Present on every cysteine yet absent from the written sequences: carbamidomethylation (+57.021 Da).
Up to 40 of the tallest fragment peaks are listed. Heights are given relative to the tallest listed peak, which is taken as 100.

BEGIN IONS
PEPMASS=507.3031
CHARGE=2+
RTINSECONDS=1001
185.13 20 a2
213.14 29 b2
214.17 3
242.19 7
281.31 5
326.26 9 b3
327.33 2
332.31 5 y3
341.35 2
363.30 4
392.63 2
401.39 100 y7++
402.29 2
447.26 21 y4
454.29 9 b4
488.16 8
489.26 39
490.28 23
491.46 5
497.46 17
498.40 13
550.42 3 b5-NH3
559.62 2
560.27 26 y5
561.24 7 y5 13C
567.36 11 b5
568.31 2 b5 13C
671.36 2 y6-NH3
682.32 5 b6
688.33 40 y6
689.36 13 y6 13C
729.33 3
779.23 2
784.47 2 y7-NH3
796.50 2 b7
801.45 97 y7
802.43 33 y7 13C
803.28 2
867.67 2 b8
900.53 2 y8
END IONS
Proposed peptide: LVLQIDNAK
Est. probability: 60%
Could also be: IVLQIDNAK 35%
I/L variants: identical fragment masses.
Precursor neutral mass: 1012.592 Da

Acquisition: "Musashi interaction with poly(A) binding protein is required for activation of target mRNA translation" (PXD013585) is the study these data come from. Taxon: Xenopus laevis. The study asks which proteins associate with Musashi1 to allow stimulation of target mRNA translation during Xenopus oocyte maturation. Oocytes were injected with mRNA encoding GST-tagged Musashi1 or GST alone, and glutathione pull-downs were analysed by gel lane LC-MS/MS in three replicate experiments with four lanes each. Conditions of this sample: material: oocytes; extract: glutathione pull-down, in-gel tryptic digest. Digested with trypsin. What were the spectra measured on? LTQ Orbitrap Velos. Fragment tolerance: 0.5 m/z.